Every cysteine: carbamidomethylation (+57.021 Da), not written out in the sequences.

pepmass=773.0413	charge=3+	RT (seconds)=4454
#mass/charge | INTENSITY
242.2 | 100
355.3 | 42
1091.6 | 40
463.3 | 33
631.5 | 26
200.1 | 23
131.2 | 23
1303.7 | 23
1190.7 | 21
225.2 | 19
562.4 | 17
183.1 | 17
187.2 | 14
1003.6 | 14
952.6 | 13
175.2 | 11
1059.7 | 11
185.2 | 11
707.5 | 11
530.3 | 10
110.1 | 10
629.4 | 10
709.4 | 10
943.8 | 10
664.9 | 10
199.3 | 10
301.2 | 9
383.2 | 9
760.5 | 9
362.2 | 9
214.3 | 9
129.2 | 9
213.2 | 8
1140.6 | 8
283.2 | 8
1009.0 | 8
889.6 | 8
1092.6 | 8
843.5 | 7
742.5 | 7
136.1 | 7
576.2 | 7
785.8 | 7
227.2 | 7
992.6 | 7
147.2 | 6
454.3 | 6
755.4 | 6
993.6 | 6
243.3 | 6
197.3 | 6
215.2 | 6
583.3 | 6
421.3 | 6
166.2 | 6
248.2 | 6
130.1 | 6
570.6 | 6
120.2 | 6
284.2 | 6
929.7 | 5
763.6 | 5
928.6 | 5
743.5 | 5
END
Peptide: AQTLW[+31.9898]DELSTHNEEPIFVR
Assignment confidence: very likely, 90%
Elemental formula: C102H153N27O35; Calculated mass: 2316.1022 Da; Precursor error: -0.1 ppm; Share of listed intensity explained: 27%
Identified fragments:
y1 175.2
y3 421.3
y5 631.5
y6 760.5
y7 889.6
y8 1003.6
y9 1140.6
y11 2+ 664.9
y13 2+ 785.8
y14 2+ 843.5
y15 2+ 952.6
y16 2+ 1009.0
y17 2+ 1059.7
b2 200.1
b3 301.2
y6-H2O 742.5
b2-NH3 183.1
b3-H2O 283.2
immonium H 110.1
immonium F 120.2

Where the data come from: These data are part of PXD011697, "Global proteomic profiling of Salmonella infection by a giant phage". Conditions of this sample: organism: Salmonella enterica serovar Typhimurium; material: cells; medium: M9CA medium with glucose. enzyme=trypsin. The measurements were made on Orbitrap Fusion Lumos. Fragment masses are of low resolution, good to about 0.5 m/z.